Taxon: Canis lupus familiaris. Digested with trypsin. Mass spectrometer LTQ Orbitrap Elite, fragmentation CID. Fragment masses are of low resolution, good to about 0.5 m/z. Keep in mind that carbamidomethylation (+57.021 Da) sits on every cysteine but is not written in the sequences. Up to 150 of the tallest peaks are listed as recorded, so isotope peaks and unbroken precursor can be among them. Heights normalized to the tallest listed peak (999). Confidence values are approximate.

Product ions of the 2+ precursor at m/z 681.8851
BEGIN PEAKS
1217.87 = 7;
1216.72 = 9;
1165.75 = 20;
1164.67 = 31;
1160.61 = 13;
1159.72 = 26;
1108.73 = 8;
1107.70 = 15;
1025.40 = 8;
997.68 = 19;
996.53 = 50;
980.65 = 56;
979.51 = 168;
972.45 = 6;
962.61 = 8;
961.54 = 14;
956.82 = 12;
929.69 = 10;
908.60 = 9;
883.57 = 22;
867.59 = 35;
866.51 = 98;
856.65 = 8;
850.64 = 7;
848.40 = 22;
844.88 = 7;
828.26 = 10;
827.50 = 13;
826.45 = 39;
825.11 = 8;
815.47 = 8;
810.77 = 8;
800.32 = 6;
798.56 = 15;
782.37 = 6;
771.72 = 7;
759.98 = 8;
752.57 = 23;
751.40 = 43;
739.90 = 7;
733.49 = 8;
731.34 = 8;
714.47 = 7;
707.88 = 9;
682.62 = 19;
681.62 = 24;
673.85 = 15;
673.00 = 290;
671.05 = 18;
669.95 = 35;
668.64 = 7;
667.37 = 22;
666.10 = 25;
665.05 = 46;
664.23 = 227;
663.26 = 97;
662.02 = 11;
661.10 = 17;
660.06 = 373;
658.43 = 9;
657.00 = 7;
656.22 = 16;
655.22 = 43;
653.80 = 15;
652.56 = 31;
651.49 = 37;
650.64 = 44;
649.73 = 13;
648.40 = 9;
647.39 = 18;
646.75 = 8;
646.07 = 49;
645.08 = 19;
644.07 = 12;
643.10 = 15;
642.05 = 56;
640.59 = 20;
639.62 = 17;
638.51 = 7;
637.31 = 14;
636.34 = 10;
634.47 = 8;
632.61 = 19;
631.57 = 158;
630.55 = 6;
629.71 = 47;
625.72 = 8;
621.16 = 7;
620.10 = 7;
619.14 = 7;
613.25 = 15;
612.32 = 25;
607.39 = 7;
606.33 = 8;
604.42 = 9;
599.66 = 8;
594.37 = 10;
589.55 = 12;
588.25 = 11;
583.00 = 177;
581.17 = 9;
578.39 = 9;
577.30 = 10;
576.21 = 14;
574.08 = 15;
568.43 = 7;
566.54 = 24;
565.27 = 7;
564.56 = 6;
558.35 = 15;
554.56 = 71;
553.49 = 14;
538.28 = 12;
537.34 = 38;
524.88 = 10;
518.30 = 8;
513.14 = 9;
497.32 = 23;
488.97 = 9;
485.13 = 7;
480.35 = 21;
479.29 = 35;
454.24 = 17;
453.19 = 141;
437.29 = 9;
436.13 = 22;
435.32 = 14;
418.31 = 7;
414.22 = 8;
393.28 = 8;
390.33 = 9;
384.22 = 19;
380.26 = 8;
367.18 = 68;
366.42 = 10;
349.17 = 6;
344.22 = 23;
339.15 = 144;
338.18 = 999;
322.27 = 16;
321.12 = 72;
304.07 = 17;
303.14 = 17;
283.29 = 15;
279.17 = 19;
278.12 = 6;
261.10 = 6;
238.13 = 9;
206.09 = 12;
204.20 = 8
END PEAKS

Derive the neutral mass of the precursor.
1361.756 Da; that is (m/z − 1.00728) times 2.

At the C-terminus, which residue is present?
K (lysine).

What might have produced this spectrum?
#1 TPGKIDTLGIYGK, 99%

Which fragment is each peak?
mz,ion
537.34,y5
751.40,y7
866.51,y8
979.51,y9
1164.67,y11
583.00,y11^2
631.57,y12^2
497.32,b5
612.32,b6
826.45,b8
883.57,b9
996.53,b10
1159.72,b11
848.40,y8-18
479.29,b5-18
673.00,precursor-18^2
538.28,y5 iso1
752.57,y7 iso1
827.50,b8 iso1
867.59,y8 iso1
980.65,y9 iso1
997.68,b10 iso1
1160.61,b11 iso1
1165.75,y11 iso1

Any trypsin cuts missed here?
1 missed: after K4.

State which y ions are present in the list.
y5, y7, y8, y9, y11 and y12.

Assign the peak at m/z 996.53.
The annotation at m/z 996.53 is b10, which stands for the first 10 residues (TPGKIDTLGI), charge 1+.